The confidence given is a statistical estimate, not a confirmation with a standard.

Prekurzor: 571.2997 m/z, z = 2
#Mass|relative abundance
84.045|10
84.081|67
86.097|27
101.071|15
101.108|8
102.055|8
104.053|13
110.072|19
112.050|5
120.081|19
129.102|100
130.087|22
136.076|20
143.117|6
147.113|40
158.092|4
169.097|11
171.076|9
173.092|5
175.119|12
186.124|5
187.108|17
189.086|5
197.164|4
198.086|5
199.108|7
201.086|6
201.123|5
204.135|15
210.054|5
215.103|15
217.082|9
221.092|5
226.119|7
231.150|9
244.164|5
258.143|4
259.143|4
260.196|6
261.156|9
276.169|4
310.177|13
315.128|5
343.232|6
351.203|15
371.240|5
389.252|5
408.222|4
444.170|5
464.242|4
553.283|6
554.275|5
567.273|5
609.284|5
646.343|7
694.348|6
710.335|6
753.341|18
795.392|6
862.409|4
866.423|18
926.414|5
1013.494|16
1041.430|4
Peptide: KFIGEQEYK
Certainty: 0.99
Monoisotopic mass: 1140.5815 Da; Cleavages seen: 6 of 8; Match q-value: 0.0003; Protein: Galectin (lec-5, G5EFI4); Location: 31-39; Observed mass: 1140.585 Da
Peak identities: {"imm(E-H2O)": 84.045, "imm(K-NH3)": 84.081, "imm(L/I)": 86.097, "imm(Q)": 101.071, "a1": 101.108, "imm(E)": 102.055, "imm(F)": 120.081, "y1-H2O": 129.102, "y1-NH3": 130.087, "imm(Y)": 136.076, "y1": 147.113, "b2-NH3": 259.143, "b2": 276.169, "y2": 310.177, "internal GEQ": 315.128, "b3-H2O": 371.240, "b3": 389.252, "internal GEQE": 444.170, "y4": 567.273, "y6": 753.341, "y7": 866.423, "y8": 1013.494}

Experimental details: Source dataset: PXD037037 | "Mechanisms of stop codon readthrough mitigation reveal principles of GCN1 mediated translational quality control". The study covers Caenorhabditis elegans and Homo sapiens. The digesting enzyme was trypsin. These are HCD spectra acquired on Q Exactive HF.